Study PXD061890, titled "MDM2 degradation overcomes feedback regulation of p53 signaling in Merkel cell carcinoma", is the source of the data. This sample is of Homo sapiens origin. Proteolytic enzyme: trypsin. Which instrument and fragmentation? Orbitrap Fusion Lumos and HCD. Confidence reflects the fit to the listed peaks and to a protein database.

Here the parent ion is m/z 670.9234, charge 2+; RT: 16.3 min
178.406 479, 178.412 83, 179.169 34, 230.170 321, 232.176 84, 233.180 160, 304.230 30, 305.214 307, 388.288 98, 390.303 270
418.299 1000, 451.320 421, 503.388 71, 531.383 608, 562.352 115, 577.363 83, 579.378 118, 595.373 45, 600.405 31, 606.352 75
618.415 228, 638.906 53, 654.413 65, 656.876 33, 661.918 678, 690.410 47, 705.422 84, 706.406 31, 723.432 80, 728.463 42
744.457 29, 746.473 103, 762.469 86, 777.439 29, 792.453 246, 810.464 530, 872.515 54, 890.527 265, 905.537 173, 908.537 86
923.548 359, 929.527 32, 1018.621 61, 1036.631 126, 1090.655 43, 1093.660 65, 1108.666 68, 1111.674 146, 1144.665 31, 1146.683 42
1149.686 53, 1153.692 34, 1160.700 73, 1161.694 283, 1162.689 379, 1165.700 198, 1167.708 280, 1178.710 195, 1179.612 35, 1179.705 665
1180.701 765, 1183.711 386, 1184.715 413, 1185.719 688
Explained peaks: 451.320: y1 +K[TMTpro]; 579.378: y2 +Q; 723.432: y4 +SG; 810.464: y5 +S; 923.548: y6 +L; 418.299: b1 +[TMTpro]-L; 531.383: b2 +L; 618.415: b3 +S; 762.469: b5 +SG; 890.527: b6 +Q; 562.352: y2-NH3; 705.422: y4-H2O; 706.406: y4-NH3; 792.453: y5-H2O; 905.537: y6-H2O; 600.405: b3-H2O; 744.457: b5-H2O; 872.515: b6-H2O; 390.303: a1; 503.388: a2; 661.918: prec-H2O++; 305.214: intact tag
Leading candidate: [TMTpro]-LLSSGQK[TMTpro]
Est. probability: 0.98
Precursor mass error: +0.2 ppm; Share of listed intensity explained: 45%; Backbone bonds with an ion: 5 of 6; Order not shown by the fragments: S4-G5